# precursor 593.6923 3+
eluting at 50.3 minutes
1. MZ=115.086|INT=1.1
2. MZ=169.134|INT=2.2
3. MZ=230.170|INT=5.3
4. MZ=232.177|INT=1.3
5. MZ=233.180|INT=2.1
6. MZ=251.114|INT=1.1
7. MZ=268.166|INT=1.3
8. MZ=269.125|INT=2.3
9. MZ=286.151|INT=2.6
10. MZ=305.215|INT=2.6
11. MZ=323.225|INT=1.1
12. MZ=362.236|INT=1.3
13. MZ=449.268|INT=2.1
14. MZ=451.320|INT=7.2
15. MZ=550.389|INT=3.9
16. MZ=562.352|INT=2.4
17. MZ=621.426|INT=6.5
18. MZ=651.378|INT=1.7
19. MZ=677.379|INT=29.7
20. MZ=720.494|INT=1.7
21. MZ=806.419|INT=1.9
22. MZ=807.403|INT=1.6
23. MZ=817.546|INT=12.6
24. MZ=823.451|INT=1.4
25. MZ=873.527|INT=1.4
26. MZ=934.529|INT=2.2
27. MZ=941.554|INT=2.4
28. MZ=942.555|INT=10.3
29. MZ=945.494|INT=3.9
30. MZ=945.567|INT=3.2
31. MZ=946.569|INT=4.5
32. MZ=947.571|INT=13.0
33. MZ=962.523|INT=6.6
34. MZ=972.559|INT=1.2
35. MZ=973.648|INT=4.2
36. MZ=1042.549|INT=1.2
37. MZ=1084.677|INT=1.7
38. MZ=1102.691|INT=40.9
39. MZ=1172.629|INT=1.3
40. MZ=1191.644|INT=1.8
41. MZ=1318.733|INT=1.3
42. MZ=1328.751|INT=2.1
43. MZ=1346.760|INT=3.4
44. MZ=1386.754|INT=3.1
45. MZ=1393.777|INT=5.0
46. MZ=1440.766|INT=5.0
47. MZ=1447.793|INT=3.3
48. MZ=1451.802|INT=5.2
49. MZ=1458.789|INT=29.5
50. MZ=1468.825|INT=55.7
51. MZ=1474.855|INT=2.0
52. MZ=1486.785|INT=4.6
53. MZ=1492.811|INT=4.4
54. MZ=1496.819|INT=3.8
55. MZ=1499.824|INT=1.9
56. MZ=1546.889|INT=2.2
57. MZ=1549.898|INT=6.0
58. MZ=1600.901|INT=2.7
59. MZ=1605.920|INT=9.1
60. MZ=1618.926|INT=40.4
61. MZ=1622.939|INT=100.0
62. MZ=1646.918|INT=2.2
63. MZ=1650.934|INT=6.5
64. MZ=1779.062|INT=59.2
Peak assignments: 451.320 is y_1+ +K(tmtpro), 550.389 is y_2+ +V, 621.426 is y_3+ +A, 720.494 is y_4+ +V, 817.546 is y_5+ +P, 973.648 is y_6+ +R, 1102.691 is y_7+ +E, 362.236 is b_1+ +(tmtpro)-G, 449.268 is b_2+ +S, 562.352 is b_3+ +L, 677.379 is b_4+ +D, 806.419 is b_5+ +E, 962.523 is b_6+ +R, 1328.751 is b_10+, 1084.677 is y_7-H2O+, 945.494 is b_6-NH3+, 1042.549 is b_7-NH3+, 934.529 is a_6+, 1779.062 is parent+, 268.166 is PVA internal, 305.215 is cleaved tag
Interpretation: (tmtpro)-GSLDERPVAVK(tmtpro)
Probability: 99%
Theoretical neutral mass: 1778.0547 Da; Bonds covered: 10 of 10; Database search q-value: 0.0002; From protein: receptor protein serine/threonine kinase (Bmpr2, F1LQC5); Position in protein: 234-244; Precursor neutral mass: 1778.055 Da

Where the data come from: Derived from Rattus norvegicus. Experimental condition: material: hippocampus; time: young adult (8 weeks old at start); tmt mix: ethanol gavage and water gavage rats; fraction: 1. The protein sample was treated with trypsin for digestion. Instrument | Q Exactive HF.